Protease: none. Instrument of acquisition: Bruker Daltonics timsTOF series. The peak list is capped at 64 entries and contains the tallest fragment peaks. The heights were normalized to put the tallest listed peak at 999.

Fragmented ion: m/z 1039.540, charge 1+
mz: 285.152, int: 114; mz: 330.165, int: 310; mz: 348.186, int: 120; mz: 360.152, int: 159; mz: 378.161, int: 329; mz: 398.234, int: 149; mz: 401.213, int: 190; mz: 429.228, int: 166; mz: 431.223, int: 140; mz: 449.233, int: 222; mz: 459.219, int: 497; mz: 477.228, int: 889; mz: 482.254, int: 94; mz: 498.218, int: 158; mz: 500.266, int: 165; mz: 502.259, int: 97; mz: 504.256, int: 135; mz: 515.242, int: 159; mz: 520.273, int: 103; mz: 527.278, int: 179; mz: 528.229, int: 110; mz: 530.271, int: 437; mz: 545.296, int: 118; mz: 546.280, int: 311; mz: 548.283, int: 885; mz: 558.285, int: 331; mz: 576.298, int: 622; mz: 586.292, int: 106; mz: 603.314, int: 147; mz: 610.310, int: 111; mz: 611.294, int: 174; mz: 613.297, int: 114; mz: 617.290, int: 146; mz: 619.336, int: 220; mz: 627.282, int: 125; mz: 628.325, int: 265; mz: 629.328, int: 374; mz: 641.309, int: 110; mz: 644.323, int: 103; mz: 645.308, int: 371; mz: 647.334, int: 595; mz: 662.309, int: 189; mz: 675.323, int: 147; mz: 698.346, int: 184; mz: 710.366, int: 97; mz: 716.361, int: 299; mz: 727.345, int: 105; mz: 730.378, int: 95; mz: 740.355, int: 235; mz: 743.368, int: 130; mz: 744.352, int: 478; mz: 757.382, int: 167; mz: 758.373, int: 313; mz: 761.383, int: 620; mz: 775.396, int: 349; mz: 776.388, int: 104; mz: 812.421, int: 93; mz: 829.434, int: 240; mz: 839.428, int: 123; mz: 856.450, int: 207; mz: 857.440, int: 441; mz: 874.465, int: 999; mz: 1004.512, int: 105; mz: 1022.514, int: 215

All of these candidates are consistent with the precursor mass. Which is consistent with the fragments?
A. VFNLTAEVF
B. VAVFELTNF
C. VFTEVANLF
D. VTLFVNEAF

The answer is C.

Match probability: 99%
Fragment matches: int VAN (285.152); int TEV (330.165); b(3) (348.186); int FTE-H2O (360.152); int FTE (378.161); int VANL (398.234); a(4) (449.233); b(4)-H2O (459.219); b(4) (477.228); y(5)-NH3 (546.280); b(5)-H2O (558.285); b(5) (576.298); a(6) (619.336); b(6)-H2O (629.328); b(6) (647.334); y(6)-NH3 (675.323); b(7)-H2O (743.368); b(7)-NH3 (744.352); b(7) (761.383); y(7)-H2O (775.396); y(7)-NH3 (776.388); b(8)-H2O (856.450); b(8)-NH3 (857.440); b(8) (874.465); parent-NH3 (1022.514)